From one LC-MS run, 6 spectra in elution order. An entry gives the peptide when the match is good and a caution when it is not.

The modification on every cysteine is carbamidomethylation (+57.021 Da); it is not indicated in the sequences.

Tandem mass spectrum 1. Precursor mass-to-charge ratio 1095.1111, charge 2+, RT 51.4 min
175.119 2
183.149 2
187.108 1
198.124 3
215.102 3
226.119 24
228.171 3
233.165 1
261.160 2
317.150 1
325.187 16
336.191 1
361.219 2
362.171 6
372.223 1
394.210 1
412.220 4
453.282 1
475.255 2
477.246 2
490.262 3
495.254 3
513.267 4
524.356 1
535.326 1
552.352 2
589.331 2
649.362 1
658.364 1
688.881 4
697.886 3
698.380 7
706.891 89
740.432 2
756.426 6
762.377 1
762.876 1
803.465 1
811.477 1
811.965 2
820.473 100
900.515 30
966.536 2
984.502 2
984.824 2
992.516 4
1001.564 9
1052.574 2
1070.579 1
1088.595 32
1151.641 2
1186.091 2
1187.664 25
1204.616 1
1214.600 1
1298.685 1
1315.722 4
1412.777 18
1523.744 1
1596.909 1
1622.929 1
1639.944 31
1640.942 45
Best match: RYTKKVPQVSTPTLVEVSR selected as M+1
Probability: 85%
Alternatives: none of these - 15%
Matched intensity: 89%
Backbone bonds with an ion: 13 of 18
Source protein: Albumin (ALB, P02768)
Peaks accounted for: {"175.12": "y1", "187.11": "internal-VS", "198.12": "internal-PQ-CO", "226.12": "internal-PQ", "228.17": "internal-KV", "325.19": "internal-VPQ", "361.22": "y3", "412.22": "internal-PQVS", "453.28": "internal-KVPQ", "490.26": "y4", "513.27": "internal-PQVST", "589.33": "y5", "649.36": "y12-H2O++", "658.36": "y12++", "697.89": "y13-H2O++", "698.38": "y13-NH3++", "706.89": "y13++", "756.43": "y14++", "803.47": "y7", "811.97": "y15-NH3++", "820.47": "y15++", "900.52": "y8", "1001.56": "y9", "1070.58": "y10-H2O", "1088.60": "y10", "1187.66": "y11", "1298.69": "y12-NH3", "1315.72": "y12", "1412.78": "y13", "1639.94": "y15", "1640.94": "y15 isotope"}

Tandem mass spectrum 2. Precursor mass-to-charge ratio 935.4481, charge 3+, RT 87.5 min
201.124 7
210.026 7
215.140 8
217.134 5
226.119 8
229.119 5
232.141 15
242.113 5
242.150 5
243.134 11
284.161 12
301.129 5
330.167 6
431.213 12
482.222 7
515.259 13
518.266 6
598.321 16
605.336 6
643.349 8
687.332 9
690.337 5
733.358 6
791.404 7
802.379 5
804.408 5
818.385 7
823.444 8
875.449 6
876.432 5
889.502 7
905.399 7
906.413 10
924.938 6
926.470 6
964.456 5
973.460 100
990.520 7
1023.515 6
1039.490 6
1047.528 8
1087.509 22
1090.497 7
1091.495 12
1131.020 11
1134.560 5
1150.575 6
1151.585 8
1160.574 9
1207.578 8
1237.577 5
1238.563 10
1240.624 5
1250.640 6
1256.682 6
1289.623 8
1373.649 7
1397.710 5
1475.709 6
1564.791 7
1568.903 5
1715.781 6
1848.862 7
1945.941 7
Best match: TSLELSPMPPEFWEGSMLEKPADGR
Probability: 90%
Matched intensity: 47%
Backbone bonds with an ion: 11 of 24
Source protein: Angiotensin-converting enzyme (ACE, P12821)
Peaks accounted for: {"201.12": "internal-SL", "215.14": "internal-LE-CO", "232.14": "y2", "243.13": "internal-LE", "284.16": "b3-H2O", "330.17": "internal-SLE", "431.21": "b4", "515.26": "y5", "643.35": "y6", "924.94": "y16++", "964.46": "y17-H2O++", "973.46": "y17++", "1087.51": "y19++", "1131.02": "y20++", "1160.57": "y11", "1289.62": "y12", "1475.71": "y13", "1848.86": "y16", "1945.94": "y17"}

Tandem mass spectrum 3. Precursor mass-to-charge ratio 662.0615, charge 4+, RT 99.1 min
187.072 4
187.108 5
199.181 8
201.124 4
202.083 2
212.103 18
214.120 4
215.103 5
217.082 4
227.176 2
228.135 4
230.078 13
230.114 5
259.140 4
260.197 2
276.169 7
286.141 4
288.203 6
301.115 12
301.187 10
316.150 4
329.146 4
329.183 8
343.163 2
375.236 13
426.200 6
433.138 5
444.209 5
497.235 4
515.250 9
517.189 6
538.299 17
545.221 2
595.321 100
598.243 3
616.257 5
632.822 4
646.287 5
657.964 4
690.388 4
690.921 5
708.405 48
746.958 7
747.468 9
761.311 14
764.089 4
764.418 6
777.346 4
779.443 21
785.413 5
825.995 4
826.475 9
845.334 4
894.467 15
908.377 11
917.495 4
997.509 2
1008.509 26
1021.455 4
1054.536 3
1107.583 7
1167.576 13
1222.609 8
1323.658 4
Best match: ASAVDAMDFINDATDVNDALGYVTR selected as M+1
Probability: 90%
Matched intensity: 78%
Backbone bonds with an ion: 18 of 24
Source protein: Collagen alpha-1(VI) chain (COL6A1, P12109)
Peaks accounted for: {"187.07": "internal-DA", "187.11": "internal-VD-CO", "201.12": "internal-VT", "202.08": "internal-ND-CO", "212.10": "b3-H2O", "214.12": "internal-VN", "215.10": "internal-VD", "217.08": "internal-TD", "228.14": "internal-IN", "230.08": "internal-ND", "230.11": "b3", "259.14": "y2-NH3", "276.17": "y2", "286.14": "internal-AVD", "301.12": "internal-NDA", "301.19": "a4", "316.15": "internal-TDV", "329.15": "internal-DVN", "329.18": "b4", "343.16": "internal-IND", "375.24": "y3", "426.20": "b5-H2O", "433.14": "internal-DAMD", "444.21": "b5", "497.24": "b6-H2O", "515.25": "b6", "538.30": "y4", "595.32": "y5", "646.29": "b7", "690.39": "y6-H2O", "708.41": "y6", "761.31": "b8", "779.44": "y7", "894.47": "y8", "908.38": "b9", "1008.51": "y9", "1107.58": "y10", "1222.61": "y11", "1323.66": "y12"}

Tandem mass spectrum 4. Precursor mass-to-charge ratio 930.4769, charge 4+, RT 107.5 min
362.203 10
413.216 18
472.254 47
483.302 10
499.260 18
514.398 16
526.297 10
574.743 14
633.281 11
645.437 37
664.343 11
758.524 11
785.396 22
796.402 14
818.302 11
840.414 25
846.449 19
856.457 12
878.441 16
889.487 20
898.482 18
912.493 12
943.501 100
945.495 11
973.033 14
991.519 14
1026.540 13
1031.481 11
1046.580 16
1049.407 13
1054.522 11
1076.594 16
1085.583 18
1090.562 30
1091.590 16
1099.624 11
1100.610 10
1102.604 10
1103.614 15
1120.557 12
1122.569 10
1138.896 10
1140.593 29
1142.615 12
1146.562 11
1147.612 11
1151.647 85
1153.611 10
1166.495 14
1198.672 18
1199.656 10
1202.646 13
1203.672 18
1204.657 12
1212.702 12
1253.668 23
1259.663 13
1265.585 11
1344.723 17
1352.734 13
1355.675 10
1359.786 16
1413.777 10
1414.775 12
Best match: TEDGNWDLVGNNTPIFFIRDPILFPSFIHSQK selected as M+1
Probability: 90%
Matched intensity: 37%
Backbone bonds with an ion: 12 of 31
Source protein: Catalase (CAT, P04040)
Peaks accounted for: {"362.20": "y3", "472.25": "y8++", "499.26": "y4", "818.30": "b7", "846.45": "y7", "943.50": "y8", "973.03": "y16++", "1046.58": "y17++", "1090.56": "y9", "1142.62": "y19-H2O++", "1151.65": "y19++", "1203.67": "y10", "1344.72": "y23++", "1413.78": "y12", "1414.78": "y12 isotope"}

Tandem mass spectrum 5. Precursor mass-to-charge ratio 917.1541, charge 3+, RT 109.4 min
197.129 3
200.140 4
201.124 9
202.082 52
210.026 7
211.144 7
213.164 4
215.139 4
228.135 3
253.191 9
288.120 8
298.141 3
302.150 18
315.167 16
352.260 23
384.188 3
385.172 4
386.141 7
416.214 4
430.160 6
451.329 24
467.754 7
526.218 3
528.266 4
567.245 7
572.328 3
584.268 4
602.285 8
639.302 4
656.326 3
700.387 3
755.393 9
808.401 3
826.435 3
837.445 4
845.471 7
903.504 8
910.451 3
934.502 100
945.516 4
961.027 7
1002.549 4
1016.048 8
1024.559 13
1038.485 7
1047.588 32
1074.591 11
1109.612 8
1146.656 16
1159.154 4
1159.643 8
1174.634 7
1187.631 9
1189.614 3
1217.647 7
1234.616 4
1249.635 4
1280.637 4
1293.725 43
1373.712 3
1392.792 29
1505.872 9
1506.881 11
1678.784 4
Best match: SNLSEAVQDADLLVFVIPHQFIHR selected as M+1
Probability: 90%
Matched intensity: 63%
Backbone bonds with an ion: 14 of 23
Source protein: Glycerol-3-phosphate dehydrogenase 1-like protein (GPD1L, Q8N335)
Peaks accounted for: {"200.14": "internal-NL-CO", "201.12": "internal-LS", "202.08": "b2", "211.14": "internal-IP", "228.14": "internal-NL", "288.12": "internal-SEA", "298.14": "b3-NH3", "315.17": "b3", "384.19": "b4-H2O", "385.17": "b4-NH3", "430.16": "internal-QDAD", "467.75": "y7++", "572.33": "y4", "584.27": "b6-H2O", "602.29": "b6", "700.39": "y5", "837.45": "y6", "934.50": "y7", "1024.56": "y17++", "1047.59": "y8", "1109.61": "y19++", "1146.66": "y9", "1217.65": "y21++", "1293.73": "y10", "1392.79": "y11", "1505.87": "y12", "1506.88": "y12 isotope"}

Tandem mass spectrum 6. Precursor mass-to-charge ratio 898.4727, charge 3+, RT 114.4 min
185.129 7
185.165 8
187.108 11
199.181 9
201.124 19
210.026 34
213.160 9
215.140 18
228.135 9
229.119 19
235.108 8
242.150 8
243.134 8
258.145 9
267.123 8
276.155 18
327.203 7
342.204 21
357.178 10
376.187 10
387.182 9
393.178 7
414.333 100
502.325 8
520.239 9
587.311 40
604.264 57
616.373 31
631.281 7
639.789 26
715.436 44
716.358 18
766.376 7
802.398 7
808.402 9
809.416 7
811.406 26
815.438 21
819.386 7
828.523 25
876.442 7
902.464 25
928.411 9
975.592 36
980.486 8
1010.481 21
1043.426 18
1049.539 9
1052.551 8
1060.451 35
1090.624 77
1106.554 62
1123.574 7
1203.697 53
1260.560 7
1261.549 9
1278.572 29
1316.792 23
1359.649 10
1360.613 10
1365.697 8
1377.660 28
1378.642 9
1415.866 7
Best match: IDGSNN[Deamidated]TGSVNFAVILDFLVNLLEK
Probability: 45%
Alternatives: IDGSN[Deamidated]NTGSVNFAVILDFLVNLLEK - 45%; IDGSNNTGSVN[Deamidated]FAVILDFLVNLLEK - 10%
Source protein: Collagen alpha-3(VI) chain (COL6A3, P12111)
Peaks accounted for (top candidate): {"201.12": "a2", "229.12": "b2", "258.15": "a3", "276.16": "y2", "327.20": "internal-LVN", "342.20": "internal-ILD", "376.19": "internal-LDF", "502.33": "y4", "616.37": "y5", "715.44": "y6", "828.52": "y7", "928.41": "b10-H2O", "975.59": "y8", "1043.43": "b11-NH3", "1060.45": "b11", "1090.62": "y9", "1203.70": "y10", "1260.56": "b13-H2O", "1261.55": "b13-NH3", "1278.57": "b13", "1316.79": "y11", "1360.61": "b14-NH3", "1415.87": "y12"}

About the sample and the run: The sample originates from Homo sapiens. The sample: material: lung tissue; clinical group: adjacent non-malignant lung tissue; method: nanoLC-MS/MS, Q Exactive Plus, data-dependent, label-free. Fragmented by HCD.